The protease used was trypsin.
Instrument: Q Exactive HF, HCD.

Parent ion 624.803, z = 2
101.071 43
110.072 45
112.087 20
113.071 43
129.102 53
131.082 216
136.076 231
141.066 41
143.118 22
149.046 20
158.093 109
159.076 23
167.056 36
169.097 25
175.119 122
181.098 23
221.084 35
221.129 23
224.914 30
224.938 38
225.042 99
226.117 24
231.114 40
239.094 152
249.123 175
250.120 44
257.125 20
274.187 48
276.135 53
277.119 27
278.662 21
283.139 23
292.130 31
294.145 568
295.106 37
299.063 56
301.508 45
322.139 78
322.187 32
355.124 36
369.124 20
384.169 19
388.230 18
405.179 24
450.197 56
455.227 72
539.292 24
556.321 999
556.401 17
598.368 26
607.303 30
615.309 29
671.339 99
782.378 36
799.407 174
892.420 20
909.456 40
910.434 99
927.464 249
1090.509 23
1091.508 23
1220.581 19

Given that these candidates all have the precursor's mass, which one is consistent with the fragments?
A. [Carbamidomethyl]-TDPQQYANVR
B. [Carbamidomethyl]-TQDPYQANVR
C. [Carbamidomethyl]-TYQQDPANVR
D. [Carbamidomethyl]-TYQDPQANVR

C: [Carbamidomethyl]-TYQQDPANVR. Matched ions (b and y): 5 for A, 5 for B, 11 for C and 9 for D.

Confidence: highly likely
What each peak is: 101.071 is Q immonium | 112.087 is R-NH3 immonium | 131.082 is a1 | 136.076 is Y immonium | 158.093 is y1-NH3 | 159.076 is b1 | 169.097 is int(PA) | 175.119 is y1 | 257.125 is int(QQ) | 274.187 is y2 | 278.662 is y5 2+ | 283.139 is int(PAN) | 292.130 is int(YQ) | 294.145 is a2 | 322.139 is b2 | 388.230 is y3 | 450.197 is b3 | 455.227 is y8-H2O 2+ | 539.292 is y5-NH3 | 556.321 is y5 | 671.339 is y6 | 782.378 is y7-NH3 | 799.407 is y7 | 909.456 is y8-H2O | 910.434 is y8-NH3 | 927.464 is y8